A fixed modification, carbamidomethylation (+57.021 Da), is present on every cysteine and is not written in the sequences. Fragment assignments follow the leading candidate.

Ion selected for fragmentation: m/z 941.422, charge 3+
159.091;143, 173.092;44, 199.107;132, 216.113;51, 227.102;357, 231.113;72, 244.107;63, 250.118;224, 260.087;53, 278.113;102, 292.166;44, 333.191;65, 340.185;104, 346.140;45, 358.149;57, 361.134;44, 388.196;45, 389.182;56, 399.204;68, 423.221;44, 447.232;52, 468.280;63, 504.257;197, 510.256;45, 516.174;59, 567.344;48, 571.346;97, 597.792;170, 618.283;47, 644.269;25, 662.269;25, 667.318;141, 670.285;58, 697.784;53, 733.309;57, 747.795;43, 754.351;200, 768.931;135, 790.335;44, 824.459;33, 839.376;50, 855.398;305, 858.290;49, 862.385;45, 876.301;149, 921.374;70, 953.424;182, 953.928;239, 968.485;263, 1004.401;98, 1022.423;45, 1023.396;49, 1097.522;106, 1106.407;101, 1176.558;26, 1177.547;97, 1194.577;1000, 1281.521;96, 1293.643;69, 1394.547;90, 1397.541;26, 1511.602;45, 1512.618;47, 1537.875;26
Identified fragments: 333.191: y2 +WK, 447.232: y3 +N, 504.257: y4 +G, 667.318: y5 +Y, 754.351: y6 +S, 855.398: y7 +T, 968.485: y8 +I, 1097.522: y9 +E, 1194.577: y10 +P, 597.792: y10²⁺, 1293.643: y11 +V, 278.113: b2 +NY, 618.283: b5 +KPD, 733.309: b6 +N[Deamidated], 790.335: b7 +G, 921.374: b8 +M, 1022.423: b9 +T, 1176.558: y10-H2O, 1177.547: y10-NH3, 388.196: b3-H2O, 389.182: b3-NH3, 1511.602: b14-H2O, 250.118: a2, 199.107: internal PE-CO, 227.102: internal PE, 260.087: internal SGD, 292.166: internal YK, 340.185: internal PEI, 358.149: internal GNW, 361.134: internal TSGD, 516.174: internal PDN[Deamidated]GM, 159.091: Imm-W, 1512.618: b14-H2O+i
Leading candidate: NYKPDN[Deamidated]GMTSGDFTVPEITSYGNWK (prob. 0.98)
Chemical formula: C125H180N30O43S
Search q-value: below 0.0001
Protein: Complement C3 isoform X1 (LOC106564830, A0A1S3L7F1)
Location: 181-205
Organism: Salmo salar
Measured neutral mass: 2821.244 Da
Residues whose order the peaks leave open: N1-Y2, K3-D5, S10-T14, W24-K25

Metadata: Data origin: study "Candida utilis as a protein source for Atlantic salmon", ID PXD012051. Sample origin: Salmo salar. Experimental condition: material: blood plasma. Protein cleavage by trypsin. Spectrometer: Q Exactive.